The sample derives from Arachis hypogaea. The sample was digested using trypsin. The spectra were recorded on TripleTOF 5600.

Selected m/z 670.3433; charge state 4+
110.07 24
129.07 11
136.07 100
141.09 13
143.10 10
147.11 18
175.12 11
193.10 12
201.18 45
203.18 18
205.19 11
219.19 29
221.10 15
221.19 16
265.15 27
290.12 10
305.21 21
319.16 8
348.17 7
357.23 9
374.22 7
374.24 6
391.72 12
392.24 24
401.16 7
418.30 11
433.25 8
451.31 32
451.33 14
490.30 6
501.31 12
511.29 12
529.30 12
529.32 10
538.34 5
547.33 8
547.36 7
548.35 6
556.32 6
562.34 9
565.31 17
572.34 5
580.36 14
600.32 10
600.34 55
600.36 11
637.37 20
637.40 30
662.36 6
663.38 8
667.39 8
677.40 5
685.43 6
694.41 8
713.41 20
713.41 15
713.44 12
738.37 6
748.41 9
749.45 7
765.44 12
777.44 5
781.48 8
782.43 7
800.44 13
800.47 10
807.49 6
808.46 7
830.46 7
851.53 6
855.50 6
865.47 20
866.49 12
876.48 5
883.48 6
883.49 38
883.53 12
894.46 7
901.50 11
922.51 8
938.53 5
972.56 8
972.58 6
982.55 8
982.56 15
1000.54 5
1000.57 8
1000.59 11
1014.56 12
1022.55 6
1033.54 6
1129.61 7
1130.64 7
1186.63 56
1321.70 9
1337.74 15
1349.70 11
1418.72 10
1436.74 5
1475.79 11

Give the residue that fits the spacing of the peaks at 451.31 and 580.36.
The difference is 129.05, which corresponds to glutamate (E), residue mass 129.04.

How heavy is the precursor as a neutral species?
2677.344 Da, found by subtracting 1.00728 from the m/z and multiplying the difference by 4.

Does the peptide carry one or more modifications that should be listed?
Yes, as follows: an iTRAQ 8-plex tag on the N-terminus and an iTRAQ 8-plex tag on K20.

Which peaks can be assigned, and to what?
451.31: y1
580.36: y2
765.44: y4
1022.55: y7
529.30: b2
265.15: b2++
600.34: b3
713.41: b4
800.47: b5
901.50: b6
1000.57: b7
1129.61: b8
565.31: b8++
1186.63: b9
1349.70: b10
1436.74: b11
562.34: y2-H2O
748.41: y4-NH3
374.22: y4-H2O++
876.48: y5-H2O
511.29: b2-H2O
391.72: b5-H2O++
883.49: b6-H2O
982.56: b7-H2O
1418.72: b11-H2O
738.37: b12-H2O++
501.31: a2
572.34: a3
685.43: a4
972.58: a7
1321.70: a10
129.07: internal GA
110.07: immonium H
136.07: immonium Y
305.21: intact tag

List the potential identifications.
(itraq8)-SHALSTVEGYSGYGAEQGEK(itraq8)
Estimated confidence: 99%

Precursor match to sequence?
The expected m/z is 670.3434, making the error -0.2 ppm.